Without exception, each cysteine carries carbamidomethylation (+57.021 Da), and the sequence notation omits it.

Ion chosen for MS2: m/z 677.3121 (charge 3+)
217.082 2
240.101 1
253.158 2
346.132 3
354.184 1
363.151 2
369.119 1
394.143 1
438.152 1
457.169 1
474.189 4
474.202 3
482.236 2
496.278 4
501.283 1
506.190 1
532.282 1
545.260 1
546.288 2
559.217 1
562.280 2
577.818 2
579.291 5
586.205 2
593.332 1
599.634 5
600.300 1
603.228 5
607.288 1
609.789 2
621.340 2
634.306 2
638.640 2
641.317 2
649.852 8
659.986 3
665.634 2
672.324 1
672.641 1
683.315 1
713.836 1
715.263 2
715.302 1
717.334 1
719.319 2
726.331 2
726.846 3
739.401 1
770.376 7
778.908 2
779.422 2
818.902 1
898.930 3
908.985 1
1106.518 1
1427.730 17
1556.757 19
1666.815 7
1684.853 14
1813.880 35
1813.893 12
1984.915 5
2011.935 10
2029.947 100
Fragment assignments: y4 at 482.24, y5 +P at 579.29, y6++ +Q at 354.18, y8++ +RK at 496.28, y9++ +Y at 577.82, y10++ +S at 621.34, y11++ +G at 649.85, y12 +E at 1427.73, y13 +E at 1556.76, y14+++ +Q at 562.28, y15 +E at 1813.88, b2 +SE at 217.08, b3 +E at 346.13, b4 +Q at 474.19, b5 +E at 603.23, b12++ at 726.33, y11-NH3++ at 641.32, y13-NH3++ at 770.38, y14-H2O at 1666.82, y15-NH3++ at 898.93, b4-NH3 at 457.17, b5-NH3 at 586.21, b12-H2O++ at 717.33, p at 2029.95
Proposed sequence: SEEQEEGSYRKQPSYGR, 99%
Formula: C84H128N26O33
Error: +0.4 ppm
Explained intensity: 70%
Bonds covered: 11 of 16
Residues whose order the peaks leave open: S1-E2, R10-K11, S14-R17

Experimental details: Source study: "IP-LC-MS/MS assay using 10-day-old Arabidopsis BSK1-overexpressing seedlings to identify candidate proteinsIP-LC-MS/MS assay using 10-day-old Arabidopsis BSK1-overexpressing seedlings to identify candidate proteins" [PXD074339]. Origin (species): Arabidopsis thaliana. Conditions of this sample: material: seedlings; time: 10 days; extract: anti-GFP immunoprecipitation. Enzymatic digestion was performed using trypsin. MS instrument: timsTOF Pro | fragmentation: CID.